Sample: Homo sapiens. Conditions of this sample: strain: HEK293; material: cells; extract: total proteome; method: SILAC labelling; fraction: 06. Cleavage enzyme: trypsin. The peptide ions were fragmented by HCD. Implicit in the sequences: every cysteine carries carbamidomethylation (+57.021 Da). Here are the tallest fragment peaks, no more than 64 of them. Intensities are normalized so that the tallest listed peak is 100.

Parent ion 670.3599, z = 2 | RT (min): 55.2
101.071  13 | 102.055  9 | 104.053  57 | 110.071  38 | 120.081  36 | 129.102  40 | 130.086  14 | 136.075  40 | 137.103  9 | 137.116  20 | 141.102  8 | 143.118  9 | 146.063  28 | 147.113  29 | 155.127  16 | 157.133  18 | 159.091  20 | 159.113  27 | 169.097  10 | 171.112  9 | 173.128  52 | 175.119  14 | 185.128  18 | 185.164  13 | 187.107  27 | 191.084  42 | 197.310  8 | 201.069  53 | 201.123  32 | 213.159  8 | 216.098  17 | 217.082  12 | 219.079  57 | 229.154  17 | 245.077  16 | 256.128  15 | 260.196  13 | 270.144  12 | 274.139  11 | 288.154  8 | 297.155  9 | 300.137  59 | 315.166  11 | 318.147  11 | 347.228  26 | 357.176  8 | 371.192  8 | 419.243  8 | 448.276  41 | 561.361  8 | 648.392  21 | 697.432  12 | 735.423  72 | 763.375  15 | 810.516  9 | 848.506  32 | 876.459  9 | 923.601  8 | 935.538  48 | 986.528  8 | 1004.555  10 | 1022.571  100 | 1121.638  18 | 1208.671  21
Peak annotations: 104.053 -> Imm-M; 129.102 -> y1-H2O; 130.086 -> y1-NH3; 147.113 -> y1; 159.113 -> int(SV-CO); 169.097 -> int(SV-H2O); 173.128 -> int(SL-CO); 187.107 -> int(SV); 191.084 -> a2; 201.069 -> b2-H2O; 201.123 -> int(SL); 219.079 -> b2; 256.128 -> int(SVS-H2O); 260.196 -> y2; 270.144 -> int(SSL-H2O); 274.139 -> int(SVS); 288.154 -> int(SSL); 300.137 -> b3-H2O; 318.147 -> b3; 347.228 -> y3; 448.276 -> y4; 561.361 -> y5; 648.392 -> y6; 735.423 -> y7; 848.506 -> y8; 935.538 -> y9; 1004.555 -> y10-H2O; 1022.571 -> y10; 1121.638 -> y11; 1208.671 -> y12
ID: MSVSSLSSITSLK
Reliability: 99%
Mods: none; Calculated mass: 1338.7065 Da; Share of listed intensity explained: 66%; Protein: DNA repair and recombination protein RAD54-like (RAD54L, Q92698); Residues: 442-454; Stretches of unproven order: none